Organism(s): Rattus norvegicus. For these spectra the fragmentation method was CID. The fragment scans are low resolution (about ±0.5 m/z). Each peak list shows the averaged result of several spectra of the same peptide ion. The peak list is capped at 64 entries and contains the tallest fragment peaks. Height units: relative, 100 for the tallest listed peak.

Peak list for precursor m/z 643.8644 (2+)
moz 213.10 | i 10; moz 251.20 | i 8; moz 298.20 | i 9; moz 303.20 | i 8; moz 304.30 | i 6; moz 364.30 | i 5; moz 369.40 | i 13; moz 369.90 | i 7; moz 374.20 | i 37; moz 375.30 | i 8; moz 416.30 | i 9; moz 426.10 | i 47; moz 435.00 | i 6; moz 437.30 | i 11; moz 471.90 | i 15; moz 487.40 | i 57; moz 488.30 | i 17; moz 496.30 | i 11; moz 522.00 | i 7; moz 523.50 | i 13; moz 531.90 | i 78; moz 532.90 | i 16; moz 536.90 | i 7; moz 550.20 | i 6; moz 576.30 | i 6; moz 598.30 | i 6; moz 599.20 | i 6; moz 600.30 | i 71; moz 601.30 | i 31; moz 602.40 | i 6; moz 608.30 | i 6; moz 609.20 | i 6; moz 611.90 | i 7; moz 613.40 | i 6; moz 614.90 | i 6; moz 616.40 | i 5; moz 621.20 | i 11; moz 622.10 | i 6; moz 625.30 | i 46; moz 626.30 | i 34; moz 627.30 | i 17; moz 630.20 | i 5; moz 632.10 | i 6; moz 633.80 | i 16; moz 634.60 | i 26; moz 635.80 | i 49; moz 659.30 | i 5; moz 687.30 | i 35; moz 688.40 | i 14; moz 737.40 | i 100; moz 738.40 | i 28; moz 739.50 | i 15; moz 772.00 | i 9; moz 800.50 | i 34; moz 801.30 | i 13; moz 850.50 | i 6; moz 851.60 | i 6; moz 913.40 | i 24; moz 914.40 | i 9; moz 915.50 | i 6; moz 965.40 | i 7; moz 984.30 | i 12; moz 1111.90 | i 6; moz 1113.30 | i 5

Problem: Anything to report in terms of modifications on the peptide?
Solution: Yes, the following: cyclisation to pyroglutamate on Q1.

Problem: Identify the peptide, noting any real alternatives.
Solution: Q(-17.03)LPDIHLLAQR (confidence 99%)

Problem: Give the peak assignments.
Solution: 303.20 is y2 | 374.20 is y3 | 487.40 is y4 | 600.30 is y5 | 737.40 is y6 | 369.40 is y6++ | 850.50 is y7 | 426.10 is y7++ | 965.40 is y8 | 531.90 is y9++ | 437.30 is b4 | 550.20 is b5 | 687.30 is b6 | 800.50 is b7 | 913.40 is b8 | 659.30 is a6 | 635.80 is precursor-NH3++ | 375.30 is y3 isotope | 488.30 is y4 isotope | 601.30 is y5 isotope | 688.40 is b6 isotope | 738.40 is y6 isotope | 914.40 is b8 isotope

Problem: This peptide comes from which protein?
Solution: Prostaglandin G/H synthase 1 (Ptgs1, Q63921), residues 172 to 182.

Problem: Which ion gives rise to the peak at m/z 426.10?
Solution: m/z 426.10 = y7++; the last 7 residues (IHLLAQR), charge 2+.

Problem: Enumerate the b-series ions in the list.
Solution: b4, b5, b6, b7 and b8.

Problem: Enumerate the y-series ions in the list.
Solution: y2, y3, y4, y5, y6, y7, y8 and y9.